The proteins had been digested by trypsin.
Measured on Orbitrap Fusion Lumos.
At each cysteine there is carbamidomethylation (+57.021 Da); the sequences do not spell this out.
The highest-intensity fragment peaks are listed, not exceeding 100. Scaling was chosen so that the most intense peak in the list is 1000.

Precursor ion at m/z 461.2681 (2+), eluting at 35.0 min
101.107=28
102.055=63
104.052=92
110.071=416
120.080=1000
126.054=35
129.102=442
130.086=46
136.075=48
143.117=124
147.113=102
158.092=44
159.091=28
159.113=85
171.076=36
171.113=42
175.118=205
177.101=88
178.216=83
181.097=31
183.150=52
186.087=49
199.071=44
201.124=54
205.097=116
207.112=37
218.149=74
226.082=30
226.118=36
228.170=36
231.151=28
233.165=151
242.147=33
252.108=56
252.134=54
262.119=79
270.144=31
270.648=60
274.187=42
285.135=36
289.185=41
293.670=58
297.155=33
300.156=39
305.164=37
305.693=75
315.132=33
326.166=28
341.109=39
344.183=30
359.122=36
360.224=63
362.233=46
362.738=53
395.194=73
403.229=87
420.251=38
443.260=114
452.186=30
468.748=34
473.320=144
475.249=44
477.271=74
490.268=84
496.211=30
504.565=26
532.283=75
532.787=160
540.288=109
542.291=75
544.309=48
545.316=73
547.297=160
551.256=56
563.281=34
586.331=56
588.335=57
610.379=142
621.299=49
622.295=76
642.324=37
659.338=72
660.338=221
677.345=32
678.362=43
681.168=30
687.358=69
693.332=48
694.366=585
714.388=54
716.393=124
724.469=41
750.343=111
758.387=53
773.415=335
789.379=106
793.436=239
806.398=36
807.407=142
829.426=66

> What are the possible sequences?
KVFGPAFR
Match probability: 99%

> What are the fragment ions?
- 175.118: y1
- 547.297: y5
- 694.366: y6
- 793.436: y7
- 228.170: b2
- 158.092: y1-NH3
- 677.345: y6-NH3
- 101.107: a1
- 226.118: int(GPA)
- 120.080: immonium F
Probably mixed in: GIEMSEVR [z=2] - b2 171.113, y2 274.187, b3 300.156, y3 403.229, y5 621.299, y6 750.343